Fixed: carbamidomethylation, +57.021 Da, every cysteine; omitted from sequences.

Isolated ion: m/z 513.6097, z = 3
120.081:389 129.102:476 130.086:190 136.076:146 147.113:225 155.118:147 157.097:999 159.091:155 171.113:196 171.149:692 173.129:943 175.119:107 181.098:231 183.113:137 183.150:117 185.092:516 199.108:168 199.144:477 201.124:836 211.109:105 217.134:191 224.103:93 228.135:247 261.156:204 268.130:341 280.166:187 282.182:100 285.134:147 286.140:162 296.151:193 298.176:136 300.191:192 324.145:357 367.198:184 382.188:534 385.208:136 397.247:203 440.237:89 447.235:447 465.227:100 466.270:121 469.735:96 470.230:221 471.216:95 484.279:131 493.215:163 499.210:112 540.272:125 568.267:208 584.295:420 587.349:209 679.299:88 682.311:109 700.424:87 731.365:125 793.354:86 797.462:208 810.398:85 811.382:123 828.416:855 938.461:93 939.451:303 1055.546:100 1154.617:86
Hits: {"SPTVVVQPFHWNK": "99%"}
Mass error: +2.0 ppm
Explained intensity: 84%
Bond coverage: 10 of 12
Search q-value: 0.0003
Measured neutral mass: 1537.807 Da
Residues the ladder does not order: S1-P2, V6-Q7
Fragment matches: {"120.081": "immonium F", "129.102": "y_1-H2O", "130.086": "y_1-NH3", "147.113": "y_1", "157.097": "a_2", "159.091": "immonium W", "171.113": "PT-CO internal", "171.149": "VV-CO internal", "173.129": "TV-CO internal", "181.098": "PT-H2O internal", "183.113": "TV-H2O internal", "185.092": "b_2", "199.108": "PT internal", "199.144": "VV internal", "201.124": "TV internal", "228.135": "VQ internal", "261.156": "y_2", "268.130": "b_3-H2O", "280.166": "PTV-H2O internal", "282.182": "TVV-H2O internal", "285.134": "FH internal", "286.140": "b_3", "296.151": "HW-CO internal", "298.176": "PTV internal", "300.191": "TVV internal", "324.145": "HW internal", "367.198": "b_4-H2O", "382.188": "PFH internal", "385.208": "b_4", "397.247": "PTVV internal", "447.235": "y_3", "466.270": "b_5-H2O", "470.230": "y_7-NH3^2", "471.216": "FHW internal", "484.279": "b_5", "568.267": "PFHW internal", "584.295": "y_4", "682.311": "PFHWN internal", "731.365": "y_5", "811.382": "y_6-NH3", "828.416": "y_6", "939.451": "y_7-NH3", "1055.546": "y_8", "1154.617": "y_9"}

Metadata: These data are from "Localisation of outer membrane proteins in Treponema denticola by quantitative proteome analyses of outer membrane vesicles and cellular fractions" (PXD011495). The biological source of the sample is Treponema denticola ATCC 35405. Conditions of this sample: strain: ATCC 35405. enzyme=trypsin. For these measurements the instrument was Q Exactive and fragmentation was done by HCD.